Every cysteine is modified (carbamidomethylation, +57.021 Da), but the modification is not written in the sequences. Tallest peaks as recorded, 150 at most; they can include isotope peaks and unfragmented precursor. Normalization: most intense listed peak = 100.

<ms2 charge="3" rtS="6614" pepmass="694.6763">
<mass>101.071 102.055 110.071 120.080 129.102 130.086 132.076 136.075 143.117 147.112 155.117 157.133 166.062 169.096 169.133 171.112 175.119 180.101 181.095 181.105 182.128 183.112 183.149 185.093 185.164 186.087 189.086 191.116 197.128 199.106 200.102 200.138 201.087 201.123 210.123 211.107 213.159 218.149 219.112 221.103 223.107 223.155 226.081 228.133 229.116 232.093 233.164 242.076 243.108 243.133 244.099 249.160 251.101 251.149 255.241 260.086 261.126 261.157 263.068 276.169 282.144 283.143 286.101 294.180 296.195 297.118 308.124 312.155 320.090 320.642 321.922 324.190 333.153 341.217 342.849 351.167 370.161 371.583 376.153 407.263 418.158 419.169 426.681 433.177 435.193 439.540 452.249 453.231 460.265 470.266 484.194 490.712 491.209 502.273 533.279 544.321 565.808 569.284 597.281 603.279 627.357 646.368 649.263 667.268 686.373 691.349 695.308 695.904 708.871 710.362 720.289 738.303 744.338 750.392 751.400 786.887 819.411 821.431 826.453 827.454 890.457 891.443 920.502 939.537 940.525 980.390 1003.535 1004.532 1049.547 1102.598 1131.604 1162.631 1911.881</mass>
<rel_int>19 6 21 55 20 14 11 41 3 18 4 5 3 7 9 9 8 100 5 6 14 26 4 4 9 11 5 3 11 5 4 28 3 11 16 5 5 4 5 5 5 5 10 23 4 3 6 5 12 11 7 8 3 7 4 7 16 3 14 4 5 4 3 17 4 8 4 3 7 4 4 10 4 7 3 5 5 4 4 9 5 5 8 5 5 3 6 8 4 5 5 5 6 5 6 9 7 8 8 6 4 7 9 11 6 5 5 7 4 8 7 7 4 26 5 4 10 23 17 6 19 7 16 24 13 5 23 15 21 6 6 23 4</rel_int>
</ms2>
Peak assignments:
ion	m/z
y1	147.112
y2	294.180
y3	407.263
y4	544.321
y5	691.349
y6	819.411
y7	890.457
y8	1003.535
y8++	502.273
y9	1102.598
b2	261.126
b3	376.153
b4	433.177
b6	667.268
b7	738.303
b9	980.390
y1-H2O	129.102
y1-NH3	130.086
y2-H2O	276.169
y5-CH4SO	627.357
y7-CH4SO	826.453
y8-CH4SO	939.537
b2-CH4SO	197.128
b3-CH4SO	312.155
b6-H2O	649.263
b7-H2O	720.289
int(DGS-H2O)	242.076
int(DGS)	260.086
int(M[Oxidation]DG)	320.090
int(FAN)	333.153
int(QVL)	341.217
int(AQM[Oxidation]H)	484.194
imm(Q)	101.071
imm(H)	110.071
imm(F)	120.080
y7-CH4SO 13C	827.454
y8 13C	1004.532
Hits:
1. IM[Oxidation]DGSFANQVLAQM[Oxidation]HLFK [secure, 99%]
PTMs: oxidation on M2 and oxidation on M14
Chemical formula: C92H144N24O27S2
Theoretical neutral mass: 2081.0074 Da
Matched intensity: 34%
Bonds covered: 14 of 17
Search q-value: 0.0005
Order not fixed by the main ion series: I1-M2, S5-F6, N8-Q9

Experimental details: The digesting enzyme was trypsin. The instrument was Q Exactive, and the fragmentation method was HCD.